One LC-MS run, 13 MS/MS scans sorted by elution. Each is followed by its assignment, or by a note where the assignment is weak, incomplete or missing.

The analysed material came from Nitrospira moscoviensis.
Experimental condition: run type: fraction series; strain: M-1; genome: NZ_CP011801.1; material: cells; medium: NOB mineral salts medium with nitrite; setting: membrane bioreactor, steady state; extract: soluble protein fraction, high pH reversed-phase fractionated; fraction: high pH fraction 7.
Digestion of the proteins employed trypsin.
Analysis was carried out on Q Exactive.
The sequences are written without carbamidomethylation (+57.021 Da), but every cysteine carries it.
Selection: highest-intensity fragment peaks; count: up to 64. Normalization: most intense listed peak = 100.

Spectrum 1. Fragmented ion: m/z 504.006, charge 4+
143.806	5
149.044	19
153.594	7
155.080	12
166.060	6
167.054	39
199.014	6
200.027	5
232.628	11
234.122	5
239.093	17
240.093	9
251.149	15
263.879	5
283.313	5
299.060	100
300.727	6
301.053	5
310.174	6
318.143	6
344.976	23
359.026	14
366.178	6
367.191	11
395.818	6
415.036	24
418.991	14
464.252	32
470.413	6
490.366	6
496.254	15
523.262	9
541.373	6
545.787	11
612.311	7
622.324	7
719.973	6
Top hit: IHDVFLEHVMQQAPGYK as its M+1 isotope
Conf.: 99%
Fragment assignments: 310.174 = y(2), 367.191 = y(3), 464.252 = y(4), 232.628 = y(4)^2+, 251.149 = b(2), 366.178 = b(3), 612.311 = b(5), 496.254 = b(8)^2+, 545.787 = b(9)^2+, 318.143 = internal PGY

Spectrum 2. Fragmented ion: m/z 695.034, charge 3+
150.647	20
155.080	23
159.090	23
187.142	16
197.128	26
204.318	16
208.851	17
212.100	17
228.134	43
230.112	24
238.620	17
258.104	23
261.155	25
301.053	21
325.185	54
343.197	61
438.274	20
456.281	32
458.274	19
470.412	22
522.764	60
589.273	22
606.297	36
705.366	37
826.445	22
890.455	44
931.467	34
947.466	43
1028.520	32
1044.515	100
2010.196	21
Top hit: ITQLIEQVNPGGQVW(diox)NVR
Conf.: 35%
Fragment assignments: 606.297 = y(4), 705.366 = y(5), 947.466 = y(8), 1044.515 = y(9), 522.764 = y(9)^2+, 343.197 = b(3), 456.281 = b(4), 589.273 = y(4)-NH3, 197.128 = b(2)-H2O, 325.185 = b(3)-H2O, 438.274 = b(4)-H2O, 187.142 = a(2), 155.080 = internal PG, 228.134 = internal QV, 230.112 = internal TQ, 159.090 = W immonium

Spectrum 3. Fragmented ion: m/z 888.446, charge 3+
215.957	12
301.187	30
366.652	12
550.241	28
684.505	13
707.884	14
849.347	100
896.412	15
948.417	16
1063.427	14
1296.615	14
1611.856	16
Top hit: GLGTLGAYKPWLTIQDVPSDGCASR as its M+1 isotope
Conf.: 60%
Fragment assignments: 550.241 = y(5), 849.347 = y(8), 948.417 = y(9), 1063.427 = y(10)

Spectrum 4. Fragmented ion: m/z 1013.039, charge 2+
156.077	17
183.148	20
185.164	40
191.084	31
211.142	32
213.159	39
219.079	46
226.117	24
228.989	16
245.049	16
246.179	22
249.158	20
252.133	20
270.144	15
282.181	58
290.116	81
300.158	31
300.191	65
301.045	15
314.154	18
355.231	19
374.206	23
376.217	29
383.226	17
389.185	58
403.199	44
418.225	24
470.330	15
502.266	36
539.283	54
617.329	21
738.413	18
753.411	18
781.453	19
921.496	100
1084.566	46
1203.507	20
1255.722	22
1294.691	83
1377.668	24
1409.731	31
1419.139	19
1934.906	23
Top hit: VISMAIDPIYPATIYAGTK as its M+1 isotope
Conf.: 99%
Fragment assignments: 376.217 = y(4), 539.283 = y(5), 753.411 = y(7), 921.496 = y(9), 1084.566 = y(10), 1294.691 = y(12), 1409.731 = y(13), 213.159 = b(2), 300.191 = b(3), 502.266 = b(5), 282.181 = b(3)-H2O, 185.164 = a(2), 183.148 = internal PI-CO, 191.084 = internal SM-CO, 211.142 = internal PI, 219.079 = internal SM, 252.133 = internal PAT-H2O, 270.144 = internal PAT, 290.116 = internal SMA, 374.206 = internal PIY, 383.226 = internal PATI, 403.199 = internal ISMA, 617.329 = internal PATIYA

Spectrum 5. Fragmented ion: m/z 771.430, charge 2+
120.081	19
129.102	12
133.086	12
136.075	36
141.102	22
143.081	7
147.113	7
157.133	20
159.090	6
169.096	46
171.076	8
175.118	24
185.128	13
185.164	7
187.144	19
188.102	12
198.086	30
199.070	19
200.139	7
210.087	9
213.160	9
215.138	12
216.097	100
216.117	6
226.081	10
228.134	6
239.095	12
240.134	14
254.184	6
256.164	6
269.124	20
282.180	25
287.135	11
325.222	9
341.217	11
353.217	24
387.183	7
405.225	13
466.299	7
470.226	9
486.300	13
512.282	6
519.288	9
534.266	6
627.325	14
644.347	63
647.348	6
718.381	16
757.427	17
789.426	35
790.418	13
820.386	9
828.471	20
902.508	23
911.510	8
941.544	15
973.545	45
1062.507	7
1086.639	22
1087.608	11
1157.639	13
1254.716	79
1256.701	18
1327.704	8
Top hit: NTAPAIALAALEVMR as its M+1 isotope
Conf.: 99%
Fragment assignments: 175.118 = y(1), 405.225 = y(3), 534.266 = y(4), 647.348 = y(5), 718.381 = y(6), 789.426 = y(7), 902.508 = y(8), 973.545 = y(9), 1086.639 = y(10), 1254.716 = y(12), 216.097 = b(2), 287.135 = b(3), 198.086 = b(2)-H2O, 199.070 = b(2)-NH3, 269.124 = b(3)-H2O, 188.102 = a(2), 141.102 = internal AP-CO, 143.081 = internal AA, 157.133 = internal AI-CO, 169.096 = internal AP, 185.128 = internal AI, 240.134 = internal APA, 256.164 = internal AIA, 282.180 = internal PAI, 353.217 = internal APAI, 466.299 = internal PAIAL

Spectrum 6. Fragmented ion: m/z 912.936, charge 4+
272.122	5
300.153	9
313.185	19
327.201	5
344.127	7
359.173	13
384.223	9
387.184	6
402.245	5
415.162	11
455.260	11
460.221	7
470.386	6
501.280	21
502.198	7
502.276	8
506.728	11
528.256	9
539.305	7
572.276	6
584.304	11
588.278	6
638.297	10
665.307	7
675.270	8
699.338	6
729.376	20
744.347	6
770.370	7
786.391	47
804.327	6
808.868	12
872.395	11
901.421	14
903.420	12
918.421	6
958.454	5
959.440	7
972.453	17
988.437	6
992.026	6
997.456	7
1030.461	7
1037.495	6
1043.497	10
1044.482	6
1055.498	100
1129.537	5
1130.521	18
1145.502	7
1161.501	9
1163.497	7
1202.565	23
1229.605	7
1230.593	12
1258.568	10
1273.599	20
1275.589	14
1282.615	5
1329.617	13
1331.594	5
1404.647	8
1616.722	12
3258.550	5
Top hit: ALQAAECGASAIDAIVLSTTSPDMAFPSTACHVQR as its M+2 isotope
Conf.: 99%
Fragment assignments: 402.245 = y(3), 539.305 = y(4), 699.338 = y(5), 770.370 = y(6), 958.454 = y(8), 1055.498 = y(9), 528.256 = y(9)^2+, 1202.565 = y(10), 1273.599 = y(11), 1404.647 = y(12), 1616.722 = y(14), 808.868 = y(14)^2+, 313.185 = b(3), 384.223 = b(4), 455.260 = b(5), 584.304 = b(6), 744.347 = b(7), 872.395 = b(9), 959.440 = b(10), 1030.461 = b(11), 1258.568 = b(13), 1329.617 = b(14), 1037.495 = y(9)-H2O, 988.437 = y(18)-NH3^2+, 1044.482 = y(19)-H2O^2+, 272.122 = internal AAE, 300.153 = internal AID, 344.127 = internal PDM, 387.184 = internal SAID, 415.162 = internal PDMA

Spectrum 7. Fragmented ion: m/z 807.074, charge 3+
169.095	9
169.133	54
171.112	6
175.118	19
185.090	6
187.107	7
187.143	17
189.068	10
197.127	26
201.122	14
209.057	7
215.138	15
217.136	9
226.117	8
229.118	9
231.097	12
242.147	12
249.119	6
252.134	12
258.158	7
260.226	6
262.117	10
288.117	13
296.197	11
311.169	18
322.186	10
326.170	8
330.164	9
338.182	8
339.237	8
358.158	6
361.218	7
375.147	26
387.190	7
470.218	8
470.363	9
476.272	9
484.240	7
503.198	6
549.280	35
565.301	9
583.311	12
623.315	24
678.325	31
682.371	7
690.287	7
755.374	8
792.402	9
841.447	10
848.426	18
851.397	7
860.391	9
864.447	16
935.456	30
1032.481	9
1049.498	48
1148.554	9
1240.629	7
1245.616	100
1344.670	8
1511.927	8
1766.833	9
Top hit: GMWVSEAVTLVPVNSGLEGMSVR as its M+1 isotope
Conf.: 99%
Fragment assignments: 175.118 = y(1), 361.218 = y(3), 549.280 = y(5), 678.325 = y(6), 848.426 = y(8), 935.456 = y(9), 1049.498 = y(10), 1148.554 = y(11), 1245.616 = y(12), 623.315 = y(12)^2+, 189.068 = b(2), 375.147 = b(3), 690.287 = b(6), 860.391 = b(8), 1032.481 = y(10)-NH3, 169.095 = internal VS-H2O, 169.133 = internal VP-CO, 171.112 = internal AV, 187.107 = internal VS, 187.143 = internal TL-CO, 197.127 = internal VP, 201.122 = internal VT, 215.138 = internal TL, 288.117 = internal SEA, 296.197 = internal VPV, 311.169 = internal PVN

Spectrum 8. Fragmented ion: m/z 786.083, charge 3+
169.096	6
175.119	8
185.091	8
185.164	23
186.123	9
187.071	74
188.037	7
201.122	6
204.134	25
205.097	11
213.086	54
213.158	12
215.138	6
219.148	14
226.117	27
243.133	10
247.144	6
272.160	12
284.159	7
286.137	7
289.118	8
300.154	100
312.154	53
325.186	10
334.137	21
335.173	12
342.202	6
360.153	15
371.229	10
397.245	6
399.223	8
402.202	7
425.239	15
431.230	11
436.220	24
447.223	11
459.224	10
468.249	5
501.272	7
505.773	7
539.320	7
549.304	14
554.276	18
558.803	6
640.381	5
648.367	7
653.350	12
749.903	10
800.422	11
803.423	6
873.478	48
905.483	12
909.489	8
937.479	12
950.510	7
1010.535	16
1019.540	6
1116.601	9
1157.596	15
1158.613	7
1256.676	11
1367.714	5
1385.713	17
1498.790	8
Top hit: GELVFPDVIEVFHPQVITMGK as its M+1 isotope
Conf.: 99%
Fragment assignments: 204.134 = y(2), 335.173 = y(3), 436.220 = y(4), 549.304 = y(5), 648.367 = y(6), 873.478 = y(8), 1010.535 = y(9), 505.773 = y(9)^2+, 1157.596 = y(10), 1256.676 = y(11), 1385.713 = y(12), 1498.790 = y(13), 749.903 = y(13)^2+, 905.483 = y(16)^2+, 187.071 = b(2), 300.154 = b(3), 399.223 = b(4), 186.123 = y(2)-H2O, 1367.714 = y(12)-H2O, 1019.540 = y(18)-H2O^2+, 272.160 = a(3), 371.229 = a(4), 185.091 = internal PD-CO, 185.164 = internal LV-CO, 213.086 = internal PD, 213.158 = internal LV, 215.138 = internal IT, 219.148 = internal VF-CO, 226.117 = internal PQ, 243.133 = internal EL, 247.144 = internal VF, 312.154 = internal PDV, 325.186 = internal PQV, 342.202 = internal ELV, 360.153 = internal FPD, 425.239 = internal PDVI, 459.224 = internal VFPD, 554.276 = internal PDVIE, 653.350 = internal PDVIEV

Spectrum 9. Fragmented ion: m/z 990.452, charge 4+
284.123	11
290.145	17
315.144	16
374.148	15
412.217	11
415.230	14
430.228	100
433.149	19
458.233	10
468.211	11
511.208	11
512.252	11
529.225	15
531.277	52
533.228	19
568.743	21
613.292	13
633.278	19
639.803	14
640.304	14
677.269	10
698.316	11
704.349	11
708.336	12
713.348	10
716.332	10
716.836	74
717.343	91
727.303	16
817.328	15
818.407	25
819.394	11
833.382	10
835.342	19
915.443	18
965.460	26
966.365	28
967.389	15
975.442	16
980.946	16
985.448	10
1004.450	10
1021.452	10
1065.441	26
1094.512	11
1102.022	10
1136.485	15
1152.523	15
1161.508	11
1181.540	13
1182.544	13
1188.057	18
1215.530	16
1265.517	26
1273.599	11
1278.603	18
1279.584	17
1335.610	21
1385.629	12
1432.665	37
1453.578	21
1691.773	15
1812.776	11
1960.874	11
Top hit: TGGGCPFSAMVAEM(ox)GLATGGKPGN(deam)GTTPGPSEFTWTPDAK as its M+2 isotope
Conf.: 90%
Fragment assignments: 430.228 = y(4), 531.277 = y(5), 717.343 = y(6), 818.407 = y(7), 965.460 = y(8), 1094.512 = y(9), 1181.540 = y(10), 1278.603 = y(11), 639.803 = y(11)^2+, 1335.610 = y(12), 1432.665 = y(13), 716.836 = y(13)^2+, 1691.773 = y(16), 1960.874 = y(19), 980.946 = y(19)^2+, 1102.022 = y(22)^2+, 1152.523 = y(23)^2+, 1188.057 = y(24)^2+, 433.149 = b(5), 677.269 = b(7), 835.342 = b(9), 966.365 = b(10), 1065.441 = b(11), 1136.485 = b(12), 1265.517 = b(13), 1812.776 = b(37)^2+, 412.217 = y(4)-H2O, 708.336 = y(13)-NH3^2+, 817.328 = b(9)-H2O, 985.448 = parent-H2O^4+, 284.123 = internal PDA, 529.225 = internal PGN(deam)GTT, 640.304 = y(11)^2+ M+1, 1182.544 = y(10) M+1

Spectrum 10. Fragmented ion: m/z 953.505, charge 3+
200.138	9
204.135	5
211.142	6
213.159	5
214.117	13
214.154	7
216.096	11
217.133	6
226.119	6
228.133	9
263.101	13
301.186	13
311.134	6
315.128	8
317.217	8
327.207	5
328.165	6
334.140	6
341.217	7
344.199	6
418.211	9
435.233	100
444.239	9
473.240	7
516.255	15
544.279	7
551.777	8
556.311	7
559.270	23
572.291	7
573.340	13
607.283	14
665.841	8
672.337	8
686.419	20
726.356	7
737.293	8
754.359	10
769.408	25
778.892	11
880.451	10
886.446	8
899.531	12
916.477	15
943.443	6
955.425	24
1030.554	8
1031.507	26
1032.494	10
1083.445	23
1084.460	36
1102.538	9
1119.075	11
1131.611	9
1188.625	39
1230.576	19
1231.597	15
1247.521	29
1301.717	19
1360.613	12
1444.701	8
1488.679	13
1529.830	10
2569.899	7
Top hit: KSVEDPIFDAQVN(deam)ILGTMNVLQQAVK
Conf.: 60%
Close rivals: KSVEDPIFDAQVNILGTMNVLQQAVK as its M+1 isotope [30%]
The 1 Da shift has two readings: isotope or deamidation.
Fragment assignments (best match): 317.217 = y(3), 573.340 = y(5), 686.419 = y(6), 899.531 = y(8), 1030.554 = y(9), 1131.611 = y(10), 1188.625 = y(11), 1301.717 = y(12), 1529.830 = y(14), 444.239 = b(4), 559.270 = b(5), 769.408 = b(7), 916.477 = b(8), 1031.507 = b(9), 516.255 = b(9)^2+, 1102.538 = b(10), 551.777 = b(10)^2+, 1230.576 = b(11), 1444.701 = b(13), 556.311 = y(5)-NH3, 214.117 = b(4)-NH3^2+, 607.283 = b(11)-NH3^2+, 315.128 = internal DAQ, 334.140 = internal FDA, 341.217 = internal VLQ, 473.240 = internal DPIF, 544.279 = internal PIFDA, 672.337 = internal PIFDAQ

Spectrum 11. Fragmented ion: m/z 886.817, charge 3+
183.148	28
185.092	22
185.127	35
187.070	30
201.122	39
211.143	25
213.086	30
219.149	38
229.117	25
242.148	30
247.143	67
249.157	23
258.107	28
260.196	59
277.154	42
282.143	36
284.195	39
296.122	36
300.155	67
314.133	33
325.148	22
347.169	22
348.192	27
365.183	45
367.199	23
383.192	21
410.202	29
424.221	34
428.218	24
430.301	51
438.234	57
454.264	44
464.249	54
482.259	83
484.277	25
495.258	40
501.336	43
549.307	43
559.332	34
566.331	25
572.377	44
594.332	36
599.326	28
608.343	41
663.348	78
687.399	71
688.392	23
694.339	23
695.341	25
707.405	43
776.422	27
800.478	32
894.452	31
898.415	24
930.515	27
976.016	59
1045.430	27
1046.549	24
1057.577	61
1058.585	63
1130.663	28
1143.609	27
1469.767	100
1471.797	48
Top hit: VFYLALPPSTVPDTVEQLDAAGLLK as its M+1 isotope
Conf.: 99%
Fragment assignments: 260.196 = y(2), 430.301 = y(4), 501.336 = y(5), 572.377 = y(6), 687.399 = y(7), 800.478 = y(8), 1057.577 = y(10), 1469.767 = y(14), 976.016 = y(19)^2+, 247.143 = b(2), 410.202 = b(3), 594.332 = b(5), 707.405 = b(6), 776.422 = y(15)-NH3^2+, 219.149 = a(2), 566.331 = a(5), 242.148 = internal AGL, 258.107 = internal DAA, 282.143 = internal PPS, 284.195 = internal GLL, 296.122 = internal PDT-H2O, 300.155 = internal LDA, 314.133 = internal PDT, 348.192 = internal YLA, 383.192 = internal PPST, 424.221 = internal FYL, 482.259 = internal PPSTV, 495.258 = internal FYLA, 1058.585 = y(10) M+1

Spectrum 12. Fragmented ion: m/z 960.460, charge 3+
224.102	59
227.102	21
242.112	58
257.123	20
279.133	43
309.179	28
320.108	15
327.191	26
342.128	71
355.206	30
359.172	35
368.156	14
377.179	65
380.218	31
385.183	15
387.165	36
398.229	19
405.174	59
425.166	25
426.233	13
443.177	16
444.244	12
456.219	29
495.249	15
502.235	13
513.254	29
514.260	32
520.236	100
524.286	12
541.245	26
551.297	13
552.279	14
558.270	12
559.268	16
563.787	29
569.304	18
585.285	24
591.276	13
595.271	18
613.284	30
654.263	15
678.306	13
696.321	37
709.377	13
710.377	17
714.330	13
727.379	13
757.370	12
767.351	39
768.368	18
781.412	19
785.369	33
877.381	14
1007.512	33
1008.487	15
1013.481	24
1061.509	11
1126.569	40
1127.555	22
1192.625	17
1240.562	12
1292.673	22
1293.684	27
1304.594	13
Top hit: GAAGQAIQAMNLMM(ox)GLPEDTGLTAPGSYP as its M+1 isotope
Conf.: 60%
Close rivals: GAAGQAIQAMNLM(ox)MGLPEDTGLTAPGSYP as its M+1 isotope [30%]
These differ only in where the modification sits.
Fragment assignments (best match): 279.133 = y(2), 520.236 = y(5), 591.276 = y(6), 1304.594 = y(13), 257.123 = b(4), 385.183 = b(5), 456.219 = b(6), 569.304 = b(7), 1013.481 = b(11), 1126.569 = b(12), 405.174 = y(4)-H2O, 502.235 = y(5)-H2O, 368.156 = b(5)-NH3, 551.297 = b(7)-H2O, 552.279 = b(7)-NH3, 224.102 = internal PGS-H2O, 242.112 = internal PGS, 342.128 = internal PED, 359.172 = internal MNL, 443.177 = internal PEDT, 613.284 = internal PEDTGL

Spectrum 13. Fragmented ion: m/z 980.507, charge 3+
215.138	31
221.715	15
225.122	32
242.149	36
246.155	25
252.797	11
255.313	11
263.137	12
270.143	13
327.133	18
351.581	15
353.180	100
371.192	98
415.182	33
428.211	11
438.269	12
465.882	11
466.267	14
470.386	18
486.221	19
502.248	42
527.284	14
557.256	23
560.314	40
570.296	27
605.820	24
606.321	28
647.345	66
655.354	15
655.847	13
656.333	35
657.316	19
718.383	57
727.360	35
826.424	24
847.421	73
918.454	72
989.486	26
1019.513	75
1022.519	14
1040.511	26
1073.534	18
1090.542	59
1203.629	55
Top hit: EIQLPTTDAAVAVYYVLATAEASSNLAR as its M+2 isotope
Conf.: 90%
Fragment assignments: 246.155 = y(2), 560.314 = y(5), 647.345 = y(6), 718.383 = y(7), 847.421 = y(8), 918.454 = y(9), 1019.513 = y(10), 1090.542 = y(11), 1203.629 = y(12), 371.192 = b(3), 1040.511 = b(10), 1073.534 = y(11)-NH3, 225.122 = b(2)-H2O, 353.180 = b(3)-H2O, 466.267 = b(4)-H2O, 1022.519 = b(10)-H2O, 215.138 = a(2), 242.149 = internal IQ, 263.137 = internal VY, 327.133 = internal YY, 415.182 = internal PTTD, 486.221 = internal PTTDA, 557.256 = internal PTTDAA